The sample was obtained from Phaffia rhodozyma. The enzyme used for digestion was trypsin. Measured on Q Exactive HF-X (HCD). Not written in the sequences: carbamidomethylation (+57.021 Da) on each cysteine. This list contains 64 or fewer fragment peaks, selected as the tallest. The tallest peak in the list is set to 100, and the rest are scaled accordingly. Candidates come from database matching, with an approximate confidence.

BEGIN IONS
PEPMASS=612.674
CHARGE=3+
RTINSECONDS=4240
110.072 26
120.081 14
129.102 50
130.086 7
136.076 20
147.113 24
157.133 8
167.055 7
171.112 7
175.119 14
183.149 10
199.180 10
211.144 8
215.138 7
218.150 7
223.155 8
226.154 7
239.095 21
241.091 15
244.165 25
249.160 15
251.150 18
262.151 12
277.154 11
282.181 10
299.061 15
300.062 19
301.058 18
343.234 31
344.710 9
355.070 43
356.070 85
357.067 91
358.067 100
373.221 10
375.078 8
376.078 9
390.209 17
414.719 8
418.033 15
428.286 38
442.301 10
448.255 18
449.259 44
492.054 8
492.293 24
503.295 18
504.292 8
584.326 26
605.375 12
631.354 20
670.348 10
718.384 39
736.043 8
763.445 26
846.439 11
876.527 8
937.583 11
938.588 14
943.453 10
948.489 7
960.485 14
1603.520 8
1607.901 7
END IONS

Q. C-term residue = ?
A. R, that is, arginine.

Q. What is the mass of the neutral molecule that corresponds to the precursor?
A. 1835.000 Da, calculated as (m/z − 1.00728) × 3.

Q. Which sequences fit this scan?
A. HLLQITGLNQSQLQSR
Chance of being right: 99%

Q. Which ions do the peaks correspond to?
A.
- immonium H, 110.072
- y1, 175.119
- a2, 223.155
- b2, 251.150
- y2, 262.151
- b6-H2O++, 344.710
- b7-H2O++, 373.221
- y3, 390.209
- y7-H2O++, 414.719
- b4, 492.293
- y4, 503.295
- b5, 605.375
- y5, 631.354
- y6, 718.384
- b7, 763.445
- y7, 846.439
- b8, 876.527
- y8-NH3, 943.453
- y8, 960.485

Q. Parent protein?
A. BAG domain (A0A0F7SIK6), residues 229 to 244.

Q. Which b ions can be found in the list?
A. b2, b4, b5, b7 and b8.